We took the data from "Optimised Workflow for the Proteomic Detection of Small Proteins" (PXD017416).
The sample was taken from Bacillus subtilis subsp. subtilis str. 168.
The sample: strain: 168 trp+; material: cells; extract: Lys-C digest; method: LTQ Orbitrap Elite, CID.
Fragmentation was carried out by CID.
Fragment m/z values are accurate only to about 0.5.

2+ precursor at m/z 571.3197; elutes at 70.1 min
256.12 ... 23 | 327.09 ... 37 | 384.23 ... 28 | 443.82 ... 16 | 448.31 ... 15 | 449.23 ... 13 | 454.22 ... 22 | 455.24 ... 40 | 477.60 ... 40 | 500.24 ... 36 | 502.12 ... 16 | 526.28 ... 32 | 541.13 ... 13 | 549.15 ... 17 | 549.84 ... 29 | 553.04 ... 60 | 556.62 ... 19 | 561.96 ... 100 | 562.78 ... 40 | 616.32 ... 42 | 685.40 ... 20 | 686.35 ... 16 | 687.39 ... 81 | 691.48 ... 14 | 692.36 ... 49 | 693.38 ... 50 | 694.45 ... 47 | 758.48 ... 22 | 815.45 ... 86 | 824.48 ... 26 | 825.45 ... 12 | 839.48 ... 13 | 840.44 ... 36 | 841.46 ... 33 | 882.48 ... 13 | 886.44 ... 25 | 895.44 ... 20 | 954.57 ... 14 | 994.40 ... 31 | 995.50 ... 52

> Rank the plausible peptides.
[Carbamyl]-VIAGAANNQLK (prob. 90%)

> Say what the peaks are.
256.12,b2
327.09,b3
384.23,b4
443.82,y9^2+
455.24,b5
500.24,y10^2+
526.28,b6
561.96,precursor-H2O^2+
616.32,y5
687.39,y6
758.48,y7
815.45,y8
882.48,b9
886.44,y9
995.50,b10

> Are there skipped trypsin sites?
No, none.

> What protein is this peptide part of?
Leucine dehydrogenase (yqiT, P54531), residues 255 to 265.

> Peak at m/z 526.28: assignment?
m/z 526.28 is identified as b6, representing the first 6 residues (VIAGAA), charge 1+.

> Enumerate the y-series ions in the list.
y5, y6, y7, y8, y9 and y10.